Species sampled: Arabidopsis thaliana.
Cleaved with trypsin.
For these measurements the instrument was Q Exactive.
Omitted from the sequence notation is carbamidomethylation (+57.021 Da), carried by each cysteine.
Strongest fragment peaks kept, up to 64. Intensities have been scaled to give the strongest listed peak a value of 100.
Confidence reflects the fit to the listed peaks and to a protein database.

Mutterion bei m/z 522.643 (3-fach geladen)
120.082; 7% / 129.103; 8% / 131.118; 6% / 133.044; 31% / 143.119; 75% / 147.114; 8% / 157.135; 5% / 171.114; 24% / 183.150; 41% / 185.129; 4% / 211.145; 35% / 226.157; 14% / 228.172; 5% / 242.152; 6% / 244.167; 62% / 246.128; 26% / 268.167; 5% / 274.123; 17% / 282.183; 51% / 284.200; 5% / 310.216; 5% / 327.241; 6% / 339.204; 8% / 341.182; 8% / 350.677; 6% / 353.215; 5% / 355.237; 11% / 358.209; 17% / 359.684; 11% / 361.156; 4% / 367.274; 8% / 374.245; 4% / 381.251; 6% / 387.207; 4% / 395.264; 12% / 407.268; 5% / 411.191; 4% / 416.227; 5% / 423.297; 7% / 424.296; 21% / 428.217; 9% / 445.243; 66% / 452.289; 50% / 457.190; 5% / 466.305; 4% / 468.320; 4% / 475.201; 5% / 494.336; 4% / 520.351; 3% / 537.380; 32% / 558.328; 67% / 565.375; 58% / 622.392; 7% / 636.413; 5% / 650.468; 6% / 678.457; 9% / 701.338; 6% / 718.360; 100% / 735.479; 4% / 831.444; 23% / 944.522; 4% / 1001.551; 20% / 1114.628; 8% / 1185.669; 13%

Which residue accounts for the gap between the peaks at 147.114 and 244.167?
The observed gap, 97.053, agrees with the residue mass of proline (P), 97.053.

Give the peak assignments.
129.103: y1-H2O
133.044: immonium C(cam)
143.119: a2
147.114: y1
157.135: internal LA-CO
171.114: b2
183.150: internal PL-CO
185.129: internal LA
211.145: internal PL
226.157: y2-H2O
242.152: internal ALG
244.167: y2
246.128: internal LC-CO
268.167: b3
274.123: internal LC
282.183: internal PLA
284.200: internal LGL
310.216: internal VPL
341.182: y3-NH3
350.677: y6-H2O(2+)
355.237: internal LALG
358.209: y3
359.684: y6(2+)
361.156: internal CIS
381.251: b4
387.207: internal LLC
416.227: y7(2+)
424.296: a5
428.217: y4-NH3
445.243: y4
452.289: b5
475.201: internal CISN
537.380: a6
558.328: y5
565.375: b6
622.392: b7
701.338: y6-NH3
718.360: y6
735.479: b8
831.444: y7
944.522: y8
1001.551: y9
1114.628: y10
1185.669: y11

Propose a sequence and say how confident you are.
AVPLALGLLCISNPK (confident)

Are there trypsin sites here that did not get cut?
No missed cleavages.

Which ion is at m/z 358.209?
m/z 358.209 is y3: the last 3 residues (NPK), charge 1+.

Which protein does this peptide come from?
26S proteasome non-ATPase regulatory subunit 2 homolog A (RPN1A, Q9SIV2), residues 671 to 685; number of other genes with the same peptide: 3.